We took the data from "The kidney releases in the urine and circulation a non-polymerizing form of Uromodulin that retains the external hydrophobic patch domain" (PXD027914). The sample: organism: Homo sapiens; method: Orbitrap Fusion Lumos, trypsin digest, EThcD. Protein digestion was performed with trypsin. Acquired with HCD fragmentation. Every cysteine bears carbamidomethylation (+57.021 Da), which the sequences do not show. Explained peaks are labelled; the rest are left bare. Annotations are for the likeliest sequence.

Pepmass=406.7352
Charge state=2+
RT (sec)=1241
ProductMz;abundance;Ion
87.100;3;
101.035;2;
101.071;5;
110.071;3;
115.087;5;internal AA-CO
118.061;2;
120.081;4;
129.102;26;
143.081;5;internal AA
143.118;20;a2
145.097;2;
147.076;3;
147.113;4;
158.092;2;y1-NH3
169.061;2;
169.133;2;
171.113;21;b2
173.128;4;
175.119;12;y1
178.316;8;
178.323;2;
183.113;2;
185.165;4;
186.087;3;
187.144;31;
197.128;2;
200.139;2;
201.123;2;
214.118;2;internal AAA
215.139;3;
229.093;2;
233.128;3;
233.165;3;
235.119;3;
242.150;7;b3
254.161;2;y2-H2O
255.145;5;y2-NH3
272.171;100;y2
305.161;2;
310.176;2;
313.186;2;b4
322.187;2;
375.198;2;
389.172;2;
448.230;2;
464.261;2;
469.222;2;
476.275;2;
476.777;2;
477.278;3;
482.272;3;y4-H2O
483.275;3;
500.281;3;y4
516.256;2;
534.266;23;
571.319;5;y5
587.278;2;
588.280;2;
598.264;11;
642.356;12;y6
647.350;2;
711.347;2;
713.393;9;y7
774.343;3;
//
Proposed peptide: VAAALDPR (99%)
Modifications: none | Calculated mass: 811.4552 Da | Error: +0.8 ppm | Bond coverage: 6 of 7 | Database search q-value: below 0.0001